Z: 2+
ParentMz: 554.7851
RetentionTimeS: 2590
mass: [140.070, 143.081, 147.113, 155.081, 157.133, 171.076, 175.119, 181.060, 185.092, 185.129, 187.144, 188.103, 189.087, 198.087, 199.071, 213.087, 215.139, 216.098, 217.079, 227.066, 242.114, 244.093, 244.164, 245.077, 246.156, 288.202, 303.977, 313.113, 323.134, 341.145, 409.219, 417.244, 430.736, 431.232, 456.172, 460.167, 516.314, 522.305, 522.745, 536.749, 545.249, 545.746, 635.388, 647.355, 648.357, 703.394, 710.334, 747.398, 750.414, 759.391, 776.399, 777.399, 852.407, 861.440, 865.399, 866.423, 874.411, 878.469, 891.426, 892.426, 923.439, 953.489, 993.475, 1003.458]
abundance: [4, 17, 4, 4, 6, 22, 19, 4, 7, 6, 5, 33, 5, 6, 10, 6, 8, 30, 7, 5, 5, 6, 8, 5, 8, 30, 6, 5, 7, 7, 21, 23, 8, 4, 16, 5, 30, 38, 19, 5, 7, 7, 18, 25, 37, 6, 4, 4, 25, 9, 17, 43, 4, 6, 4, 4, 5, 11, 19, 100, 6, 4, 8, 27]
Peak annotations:
* 175.12 = y1
* 246.16 = y2
* 409.22 = y3
* 522.31 = y4
* 635.39 = y5
* 750.41 = y6
* 878.47 = y7
* 861.44 = y7-NH3
* 430.74 = y7-H2O²⁺
* 213.09 = b2-H2O
* 341.15 = b3-H2O
* 456.17 = b4-H2O
First choice: ETQDILYAR (prob. 99%)
Chemical formula: C48H77N13O17; Theoretical neutral mass: 1107.5560 Da; Error: -0.4 ppm; Backbone bonds with an ion: 7 of 8; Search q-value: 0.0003; Measured neutral mass: 1107.556 Da; Stretches of unproven order: E1-T2
Likely interfering peptide: NTDEMVELR, 2+, precursor 553.76. Ions: b2 216.10, y2 288.20, y3 417.24, b4 460.17, y4 516.31, y5 647.36, y6 776.40, y7 891.43

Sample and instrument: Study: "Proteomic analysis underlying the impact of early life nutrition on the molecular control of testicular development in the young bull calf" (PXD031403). Sample origin: Bos taurus. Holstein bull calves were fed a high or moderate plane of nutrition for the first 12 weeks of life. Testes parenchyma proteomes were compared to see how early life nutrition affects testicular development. The sample: material: testes parenchyma. Digestion enzyme: trypsin. Fragmentation: HCD; instrument: Q Exactive.